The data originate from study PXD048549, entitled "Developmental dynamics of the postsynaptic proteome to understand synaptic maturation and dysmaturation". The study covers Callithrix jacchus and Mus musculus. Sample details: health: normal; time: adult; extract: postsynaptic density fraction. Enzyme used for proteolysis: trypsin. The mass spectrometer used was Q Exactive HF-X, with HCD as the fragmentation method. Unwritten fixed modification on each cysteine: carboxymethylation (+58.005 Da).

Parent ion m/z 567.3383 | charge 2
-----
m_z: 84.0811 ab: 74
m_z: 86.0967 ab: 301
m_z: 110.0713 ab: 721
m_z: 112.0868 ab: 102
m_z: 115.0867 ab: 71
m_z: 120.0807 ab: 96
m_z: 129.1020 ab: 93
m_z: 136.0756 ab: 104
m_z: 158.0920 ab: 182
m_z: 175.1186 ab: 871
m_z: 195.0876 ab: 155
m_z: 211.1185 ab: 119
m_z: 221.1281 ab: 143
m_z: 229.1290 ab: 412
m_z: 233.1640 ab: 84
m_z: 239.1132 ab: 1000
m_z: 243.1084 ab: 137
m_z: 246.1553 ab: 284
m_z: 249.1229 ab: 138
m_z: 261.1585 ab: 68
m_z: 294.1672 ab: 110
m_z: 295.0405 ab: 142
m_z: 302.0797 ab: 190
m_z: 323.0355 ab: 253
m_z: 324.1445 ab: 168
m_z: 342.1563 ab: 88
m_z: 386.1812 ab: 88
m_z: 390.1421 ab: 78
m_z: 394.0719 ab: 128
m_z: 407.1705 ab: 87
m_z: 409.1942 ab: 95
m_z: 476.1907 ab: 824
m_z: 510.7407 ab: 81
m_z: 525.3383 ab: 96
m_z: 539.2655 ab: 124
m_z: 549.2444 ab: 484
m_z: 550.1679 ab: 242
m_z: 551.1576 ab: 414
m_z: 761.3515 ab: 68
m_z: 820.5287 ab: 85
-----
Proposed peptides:
1. NQAPVVPAPIK (90%)
Chemical formula: C52H88N14O14 | Error: +1.4 ppm | Matched intensity: 9% | Bonds covered: 3 of 10 | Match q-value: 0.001 | From protein: Microtubule associated protein 6 (MAP6, F6UHV8) | Residues: 573-583 | Order taken from the database: N1-Q2, P4-V6, P7-K11
Explained peaks: [(84.0811, "K-17 immonium"), (86.0967, "L/I immonium"), (129.1020, "y1-18"), (243.1084, "b2"), (525.3383, "y5"), (820.5287, "y8")]